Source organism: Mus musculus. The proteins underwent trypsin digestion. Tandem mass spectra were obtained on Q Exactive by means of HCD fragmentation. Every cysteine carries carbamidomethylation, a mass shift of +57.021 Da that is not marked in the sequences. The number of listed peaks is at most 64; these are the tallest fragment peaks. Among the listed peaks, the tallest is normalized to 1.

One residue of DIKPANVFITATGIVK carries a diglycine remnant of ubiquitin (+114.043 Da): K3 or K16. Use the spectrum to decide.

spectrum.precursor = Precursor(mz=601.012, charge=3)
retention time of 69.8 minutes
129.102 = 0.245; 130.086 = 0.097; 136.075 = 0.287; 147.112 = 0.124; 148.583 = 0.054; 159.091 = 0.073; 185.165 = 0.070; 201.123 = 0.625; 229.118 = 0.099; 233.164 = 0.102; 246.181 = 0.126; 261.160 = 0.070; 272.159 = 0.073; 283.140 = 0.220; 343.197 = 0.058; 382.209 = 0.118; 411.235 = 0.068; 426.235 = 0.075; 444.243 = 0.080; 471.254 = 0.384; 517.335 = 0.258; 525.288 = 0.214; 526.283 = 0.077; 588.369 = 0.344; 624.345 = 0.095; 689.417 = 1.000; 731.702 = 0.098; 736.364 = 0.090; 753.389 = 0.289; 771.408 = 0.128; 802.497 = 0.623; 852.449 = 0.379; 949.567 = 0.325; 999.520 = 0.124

There is a fit between b3 at 471.254, y7 at 689.417 and y8 at 802.497 and K3, and none between b3 at 471.254, y7 at 689.417 and y8 at 802.497 and K16. The site is K3, that is, DIK[GG]PANVFITATGIVK.

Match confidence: very high, 99%
Assigned peaks:
147.112: y1
246.181: y2
517.335: y5
588.369: y6
689.417: y7
802.497: y8
949.567: y9
229.118: b2
471.254: b3
753.389: b6
852.449: b7
999.520: b8
129.102: y1-H2O
130.086: y1-NH3
736.364: b6-NH3
201.123: a2
233.164: int FI-CO
261.160: int FI
272.159: int TGI
283.140: int PAN
343.197: int ATGI
382.209: int PANV
411.235: int K[GG]PA